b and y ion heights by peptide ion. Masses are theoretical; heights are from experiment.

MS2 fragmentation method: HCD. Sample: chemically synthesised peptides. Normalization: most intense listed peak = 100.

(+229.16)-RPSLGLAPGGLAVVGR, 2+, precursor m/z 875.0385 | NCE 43
175.119 71 y1+
232.140 23 y2+
331.209 16 y3+
386.271 71 b1+
430.277 15 y4+
511.321 15 b8++
568.343 100 b10++
624.885 65 b11++
660.404 64 b12++
709.938 17 b13++
740.462 12 b5+
825.494 58 y9+
853.546 16 b6+
924.583 24 b7+
1009.615 16 y11+
1066.637 27 y12+
1135.678 27 b10+
1319.800 16 b12+
1363.806 90 y15+

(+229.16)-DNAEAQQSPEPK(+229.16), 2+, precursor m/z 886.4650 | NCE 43
345.197 28 b1+
376.276 13 y1+
459.240 25 b2+
473.328 100 y2+
530.277 20 b3+
602.371 3 y3+
659.320 47 b4+
699.424 22 y4+
730.357 23 b5+
786.456 6 y5+
858.415 23 b6+
986.474 13 b7+
1073.506 6 b8+
1299.601 3 b10+

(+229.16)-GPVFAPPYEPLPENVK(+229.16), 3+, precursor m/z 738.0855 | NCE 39
287.192 5 b1+
376.276 36 y1+
384.244 2 b2+
408.245 29 y5++
475.344 11 y2+
483.313 17 b3+
589.387 32 y3+
630.381 54 b4+
701.418 100 b5+
718.430 16 y4+
756.419 4 y11++
798.471 7 b6+
815.482 62 y5+
928.567 4 y6+
1025.619 18 y7+
1058.587 4 b8+
1187.630 14 b9+

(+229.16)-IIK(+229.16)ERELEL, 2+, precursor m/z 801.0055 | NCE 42
343.254 100 b1+
456.338 48 b2+
471.823 12 b4++
549.874 22 b5++
573.340 10 y7++
614.395 29 b6++
629.882 8 y8++
659.372 49 y5+
670.937 11 b7++
735.458 24 b8++
788.415 9 y6+
942.639 8 b4+
1145.673 36 y7+
1258.757 42 y8+

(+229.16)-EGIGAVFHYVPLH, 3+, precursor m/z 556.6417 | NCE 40
156.077 100 y1+
269.161 8 y2+
359.213 5 b1+
366.214 32 y3+
383.206 5 y6++
416.234 8 b2+
465.282 5 y4+
520.790 24 b8++
529.318 9 b3+
586.340 29 b4+
602.322 7 b9++
628.345 2 y5+
651.856 2 b10++
657.377 48 b5+
756.445 37 b6+
903.514 28 b7+

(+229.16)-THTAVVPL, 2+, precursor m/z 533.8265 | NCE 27
229.155 100 y2+
320.684 16 b4++
328.223 6 y3+
370.219 53 b5++
419.753 24 b6++
468.277 3 b2+
640.362 4 b4+
739.430 14 b5+
838.498 48 b6+

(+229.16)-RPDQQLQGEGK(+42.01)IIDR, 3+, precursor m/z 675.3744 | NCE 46
175.119 70 y1+
193.639 4 b1++
290.146 8 y2+
299.679 100 b3++
363.708 13 b4++
372.224 13 y6++
386.271 13 b1+
403.230 11 y3+
427.738 18 b5++
483.324 3 b2+
484.280 3 b6++
516.314 9 y4+
548.309 6 b7++
576.820 2 b8++
598.351 26 b3+
669.852 3 b10++
686.420 2 y5+
726.410 9 b4+
743.441 16 y6+
854.468 6 b5+
872.484 2 y7+
929.505 9 y8+
967.552 2 b6+
1057.564 3 y9+

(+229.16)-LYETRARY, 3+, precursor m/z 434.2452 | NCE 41
182.081 9 y1+
283.164 4 y4++
333.688 21 y5++
338.182 5 y2+
343.254 100 b1+
398.209 15 y6++
409.219 26 y3+
446.758 3 b5++
479.741 5 y7++
482.277 6 b6++
506.318 53 b2+
635.360 26 b3+
795.411 5 y6+
963.546 2 b6+

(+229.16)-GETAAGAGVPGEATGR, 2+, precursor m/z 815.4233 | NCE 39
175.119 49 y1+
232.140 17 y2+
287.192 35 b1+
333.188 14 y3+
404.225 80 y4+
416.234 83 b2+
517.282 52 b3+
533.268 5 y5+
588.319 61 b4+
590.289 6 y6+
659.356 40 b5+
687.342 72 y7+
716.378 34 b6+
786.410 9 y8+
787.415 33 b7+
843.432 23 y9+
844.436 100 b8+
914.469 11 y10+
943.505 57 b9+
971.490 31 y11+
1042.528 27 y12+
1097.579 2 b11+
1113.565 20 y13+
1214.612 24 y14+
1226.621 6 b12+
1297.659 2 b13+
1343.655 5 y15+
1455.728 6 b15+

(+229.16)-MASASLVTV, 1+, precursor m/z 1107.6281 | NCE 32
219.134 2 y2+
361.211 29 b1+
432.248 31 b2+
519.280 39 b3+
590.317 45 b4+
677.349 100 b5+
790.433 92 b6+
889.501 75 b7+
990.549 18 b8+

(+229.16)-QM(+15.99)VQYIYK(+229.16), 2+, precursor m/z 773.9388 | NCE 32
358.229 80 b1+
376.276 73 y1+
505.264 33 b2+
539.339 100 y2+
604.333 18 b3+
652.423 49 y3+
732.391 29 b4+
815.486 56 y4+
895.455 28 b5+
943.545 52 y5+
1008.539 24 b6+
1042.613 35 y6+
1171.602 14 b7+
1189.649 12 y7+

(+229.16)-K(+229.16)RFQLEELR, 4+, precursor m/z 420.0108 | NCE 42
175.119 88 y1+
209.126 1 y3++
248.515 8 b2+++
288.203 100 y2+
294.218 14 b1++
297.537 2 b3+++
340.224 12 b4+++
372.268 4 b2++
377.918 5 b5+++
417.246 32 y3+
420.932 19 b6+++
445.802 60 b3++
463.947 6 b7+++
501.641 3 b8+++
509.832 10 b4++
545.804 2 y8++
546.288 35 y4+
566.374 3 b5++
630.895 7 b6++
659.372 21 y5+
695.416 2 b7++
787.431 5 y6+
934.499 7 y7+